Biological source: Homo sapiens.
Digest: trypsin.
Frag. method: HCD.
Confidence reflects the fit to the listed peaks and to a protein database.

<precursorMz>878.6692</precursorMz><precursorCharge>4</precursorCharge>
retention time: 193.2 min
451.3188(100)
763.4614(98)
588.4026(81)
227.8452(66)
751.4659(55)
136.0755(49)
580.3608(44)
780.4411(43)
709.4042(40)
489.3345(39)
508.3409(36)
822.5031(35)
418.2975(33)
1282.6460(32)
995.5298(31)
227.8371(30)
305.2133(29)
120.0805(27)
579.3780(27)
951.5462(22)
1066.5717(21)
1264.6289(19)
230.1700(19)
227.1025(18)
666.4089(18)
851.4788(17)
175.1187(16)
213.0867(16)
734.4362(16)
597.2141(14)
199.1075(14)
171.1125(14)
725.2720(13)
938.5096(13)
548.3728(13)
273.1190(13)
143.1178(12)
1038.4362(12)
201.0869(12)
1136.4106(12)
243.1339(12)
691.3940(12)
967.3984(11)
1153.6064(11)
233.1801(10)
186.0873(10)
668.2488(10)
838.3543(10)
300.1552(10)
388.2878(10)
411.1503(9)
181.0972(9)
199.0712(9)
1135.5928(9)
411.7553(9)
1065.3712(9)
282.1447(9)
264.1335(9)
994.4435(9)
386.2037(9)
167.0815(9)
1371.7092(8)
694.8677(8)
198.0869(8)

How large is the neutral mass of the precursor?
Using (m/z − 1.00728) × 4, the mass is 3510.648 Da.

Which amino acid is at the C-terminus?
K (lysine).

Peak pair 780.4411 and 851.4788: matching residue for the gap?
The gap amounts to 71.0377; the matching residue is alanine (A) at residue mass 71.0371.

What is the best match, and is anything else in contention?
1. (+304.21)-LAVYAEDSEPES(+79.97)DGEAGIEAVGSAAEEK(+304.21) (0.98)

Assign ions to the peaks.
y1+: 451.32
b3+: 588.40
b4+: 751.47
immonium Y: 136.08
y2+: 580.36
y4+: 780.44
y3+: 709.40
b2+: 489.33
b5+: 822.50
b1+: 418.30
b9+: 1282.65
y7+: 995.53
tag ion: 305.21
b6+: 951.55
b7+: 1066.57
b9-H2O+: 1264.63
internal-EP: 227.10
y5+: 851.48
internal-EP-CO: 199.11
internal-AV: 171.11
y6+: 938.51
internal-AV-CO: 143.12
internal-AE: 201.09
internal-IE: 243.13
y3-H2O+: 691.39
b8+: 1153.61
internal-GIE: 300.16
b8-H2O+: 1135.59
internal-GIE-H2O: 282.14

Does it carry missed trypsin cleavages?
None.

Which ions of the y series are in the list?
y1, y2, y3, y4, y5, y6 and y7.

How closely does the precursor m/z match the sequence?
Using the theoretical m/z of 878.6679, one obtains an error of +1.5 ppm.